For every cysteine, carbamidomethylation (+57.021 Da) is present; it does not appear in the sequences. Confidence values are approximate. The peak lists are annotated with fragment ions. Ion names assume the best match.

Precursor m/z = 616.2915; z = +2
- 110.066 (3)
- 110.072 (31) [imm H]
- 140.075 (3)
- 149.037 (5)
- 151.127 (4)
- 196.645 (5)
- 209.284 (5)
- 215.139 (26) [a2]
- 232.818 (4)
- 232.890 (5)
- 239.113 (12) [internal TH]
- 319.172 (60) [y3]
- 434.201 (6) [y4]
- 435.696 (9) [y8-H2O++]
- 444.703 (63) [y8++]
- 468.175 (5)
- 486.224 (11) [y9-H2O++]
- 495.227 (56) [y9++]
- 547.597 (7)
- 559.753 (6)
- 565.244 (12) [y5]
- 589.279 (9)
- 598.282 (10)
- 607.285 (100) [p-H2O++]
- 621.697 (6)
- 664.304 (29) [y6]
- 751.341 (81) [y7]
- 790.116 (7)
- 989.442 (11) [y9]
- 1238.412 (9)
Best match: EITHSVMDSGR
Probability: 99%
Modifications: none; Molecular formula: C49H82N16O19S; Theoretical neutral mass: 1230.5663 Da; Matched intensity: 85%; Species: Homo sapiens; Residues whose order the peaks leave open: E1-I2, S9-R11

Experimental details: The sample under study is from Homo sapiens. Protease: trypsin. The method of fragmentation was HCD.